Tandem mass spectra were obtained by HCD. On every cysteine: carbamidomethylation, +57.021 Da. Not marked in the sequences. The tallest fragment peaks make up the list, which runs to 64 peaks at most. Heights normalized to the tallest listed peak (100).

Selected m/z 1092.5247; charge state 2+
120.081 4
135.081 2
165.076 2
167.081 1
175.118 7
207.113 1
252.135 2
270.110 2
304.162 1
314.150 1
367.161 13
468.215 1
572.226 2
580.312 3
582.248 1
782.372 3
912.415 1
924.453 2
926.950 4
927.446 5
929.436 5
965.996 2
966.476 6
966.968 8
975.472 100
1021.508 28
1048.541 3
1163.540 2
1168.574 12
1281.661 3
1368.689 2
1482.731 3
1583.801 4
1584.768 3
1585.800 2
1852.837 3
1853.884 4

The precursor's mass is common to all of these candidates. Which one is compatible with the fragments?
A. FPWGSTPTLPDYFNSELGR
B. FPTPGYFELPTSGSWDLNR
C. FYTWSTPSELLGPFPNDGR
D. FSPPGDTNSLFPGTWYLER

The peptide is FSPPGDTNSLFPGTWYLER (D).

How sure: 99%
Identified fragments:
175.118  y(1)
304.162  y(2)
580.312  y(4)
924.453  y(7)
1021.508  y(8)
1168.574  y(9)
1281.661  y(10)
1368.689  y(11)
1482.731  y(12)
1583.801  y(13)
926.950  y(16)++
975.472  y(17)++
1163.540  b(11)
966.476  y(17)-H2O++
966.968  y(17)-NH3++
314.150  b(3)-H2O
207.113  a(2)
252.135  int PPG
270.110  int PGD
367.161  int PPGD
582.248  int PPGDTN
120.081  immonium F
927.446  y(16)++ M+1